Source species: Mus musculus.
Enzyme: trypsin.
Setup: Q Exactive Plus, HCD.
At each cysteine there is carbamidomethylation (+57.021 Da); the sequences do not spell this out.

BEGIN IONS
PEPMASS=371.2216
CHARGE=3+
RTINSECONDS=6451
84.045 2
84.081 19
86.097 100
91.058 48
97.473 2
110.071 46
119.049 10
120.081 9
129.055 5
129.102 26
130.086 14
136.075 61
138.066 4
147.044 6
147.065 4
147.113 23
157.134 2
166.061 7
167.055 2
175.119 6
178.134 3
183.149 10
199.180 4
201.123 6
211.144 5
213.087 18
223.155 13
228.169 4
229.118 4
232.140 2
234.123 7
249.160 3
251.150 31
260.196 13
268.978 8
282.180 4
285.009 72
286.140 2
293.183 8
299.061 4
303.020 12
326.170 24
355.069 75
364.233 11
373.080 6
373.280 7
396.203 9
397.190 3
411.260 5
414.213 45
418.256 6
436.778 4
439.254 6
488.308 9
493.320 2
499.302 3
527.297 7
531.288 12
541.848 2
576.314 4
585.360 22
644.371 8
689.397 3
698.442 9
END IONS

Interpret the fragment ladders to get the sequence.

From precursor m/z 371.2216 and charge 3+, the neutral mass comes to 1110.643 Da.

y ladder as read from the C-terminus, with water plus a proton (19.018) as the base:
y1 147.113: +128.095 = K
y2 260.196: +113.083 = L/I
y3 373.280: +113.084 = L/I
y4 488.308: +115.028 = D
y5 585.360: +97.052 = P
y6 698.442: +113.082 = L/I
Subtract the last y ion from the whole peptide (MH+): 413.21 = a stretch that the mass alone does not identify

b series, reading in from the N-terminus, initial value a proton (1.007):
b? 414.213: +413.206 = a stretch that the mass alone does not identify
b? 527.297: +113.084 = L/I

These steps get as far as (413.206 Da)LPDLLK, leaving the gaps open. L is written for L/I.

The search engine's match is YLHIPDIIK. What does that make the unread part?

YLH weighs 413.206, for the gap of 413.206.
The peptide's calculated mass is 1110.644 Da.

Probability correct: 99%
Marked peaks:
m/z 147.113: y1 +K
m/z 260.196: y2 +I
m/z 373.280: y3 +I
m/z 488.308: y4 +D
m/z 585.360: y5 +P
m/z 293.183: y5++
m/z 698.442: y6 +I
m/z 418.256: y7++ +H
m/z 414.213: b3 +YLH
m/z 527.297: b4 +I
m/z 129.102: y1-H2O
m/z 130.086: y1-NH3
m/z 396.203: b3-H2O
m/z 249.160: a2
m/z 499.302: a4
m/z 183.149: internal IP-CO
m/z 201.123: internal DI-CO
m/z 211.144: internal IP
m/z 213.087: internal PD
m/z 223.155: internal LH-CO
m/z 229.118: internal DI
m/z 251.150: internal LH
m/z 326.170: internal IPD
m/z 364.233: internal LHI
m/z 439.254: internal IPDI
m/z 84.081: immonium K-NH3
m/z 86.097: immonium L/I
m/z 110.071: immonium H
m/z 136.075: immonium Y